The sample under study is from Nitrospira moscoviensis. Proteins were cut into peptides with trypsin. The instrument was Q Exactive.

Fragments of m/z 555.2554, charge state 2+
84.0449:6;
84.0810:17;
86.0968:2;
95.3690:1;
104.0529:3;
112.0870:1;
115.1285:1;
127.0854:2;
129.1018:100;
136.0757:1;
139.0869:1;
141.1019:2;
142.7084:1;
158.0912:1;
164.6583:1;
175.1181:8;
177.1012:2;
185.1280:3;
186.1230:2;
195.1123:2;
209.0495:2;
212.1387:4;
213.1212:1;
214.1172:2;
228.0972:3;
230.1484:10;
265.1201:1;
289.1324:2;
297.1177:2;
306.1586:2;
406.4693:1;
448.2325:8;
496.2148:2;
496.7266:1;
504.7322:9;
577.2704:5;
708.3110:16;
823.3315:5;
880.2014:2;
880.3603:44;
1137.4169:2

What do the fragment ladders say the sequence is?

Given a precursor m/z of 555.2554 and a charge of 2+, the neutral mass equals 1108.496 Da.

We read the y series from the C-terminus, starting from water plus a proton (19.018):
y1 175.1181: +156.1003 = R
y2 306.1586: +131.0405 = M
y4 448.2325: +142.0739 = maybe A + A
y5 577.2704: +129.0379 = E
y6 708.3110: +131.0406 = M
y7 823.3315: +115.0205 = D
y8 880.3603: +57.0288 = G
Taking the last y ion from MH+ leaves 229.14 = a mass that would fit K + T

Together the steps give (229.14 Da)GDME(142.0739 Da)MR, with each open stretch written as its mass.

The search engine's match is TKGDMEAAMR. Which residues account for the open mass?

The gap of 229.14 is TK, calculated 229.143.
The gap of 142.0739 is AA, calculated 142.074.
Whole peptide: calculated 1108.501 Da, measured 1108.496.

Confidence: 99%
Matched peaks: 175.1181 -> y1, 306.1586 -> y2, 448.2325 -> y4, 577.2704 -> y5, 708.3110 -> y6, 823.3315 -> y7, 880.3603 -> y8, 504.7322 -> y9++, 230.1484 -> b2, 158.0912 -> y1-NH3, 289.1324 -> y2-NH3, 496.2148 -> y9-NH3++, 212.1387 -> b2-H2O, 213.1212 -> b2-NH3, 186.1230 -> KG internal, 84.0449 -> immonium E-H2O, 84.0810 -> immonium K-NH3, 104.0529 -> immonium M, 112.0870 -> immonium R-NH3